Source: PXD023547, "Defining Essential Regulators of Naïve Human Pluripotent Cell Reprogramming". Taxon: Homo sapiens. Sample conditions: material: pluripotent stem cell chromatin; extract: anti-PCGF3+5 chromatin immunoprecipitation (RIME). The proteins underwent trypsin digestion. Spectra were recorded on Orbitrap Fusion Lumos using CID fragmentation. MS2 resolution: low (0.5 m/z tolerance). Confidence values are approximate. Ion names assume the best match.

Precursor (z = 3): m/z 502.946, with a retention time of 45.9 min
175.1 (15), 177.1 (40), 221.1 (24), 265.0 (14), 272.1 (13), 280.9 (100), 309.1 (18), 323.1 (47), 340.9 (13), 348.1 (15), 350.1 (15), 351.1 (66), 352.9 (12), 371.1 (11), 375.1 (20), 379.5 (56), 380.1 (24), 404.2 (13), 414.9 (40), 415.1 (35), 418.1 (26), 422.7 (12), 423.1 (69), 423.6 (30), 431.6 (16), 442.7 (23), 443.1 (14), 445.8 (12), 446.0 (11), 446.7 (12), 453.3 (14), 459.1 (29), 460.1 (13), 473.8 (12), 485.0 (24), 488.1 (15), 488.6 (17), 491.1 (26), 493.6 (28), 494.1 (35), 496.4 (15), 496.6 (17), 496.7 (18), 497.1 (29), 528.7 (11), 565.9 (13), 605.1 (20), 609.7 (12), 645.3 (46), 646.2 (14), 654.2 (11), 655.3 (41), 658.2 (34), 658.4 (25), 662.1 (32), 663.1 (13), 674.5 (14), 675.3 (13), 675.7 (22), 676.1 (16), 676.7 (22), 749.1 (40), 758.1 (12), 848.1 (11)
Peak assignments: 175.1 y1, 272.1 y2, 605.1 y5, 662.1 y6, 749.1 y7, 375.1 y7^2, 431.6 y8^2, 418.1 b1, 645.3 b3, 423.1 b5^2, 497.1 p-H2O^3, 646.2 b3 13C, 663.1 y6 13C
Call: [TMTpro]-IVQISGN[Deamidated]SMPR
How sure: fairly high
Chemical formula: C58[13C]7H112N16[15N]2O20S; Monoisotopic mass: 1505.8197 Da; Protein match: SAFB-like transcription modulator (SLTM, Q9NWH9); Species: Homo sapiens; Measured neutral mass: 1505.816 Da; Residues the ladder does not order: V2-Q3, N7-M9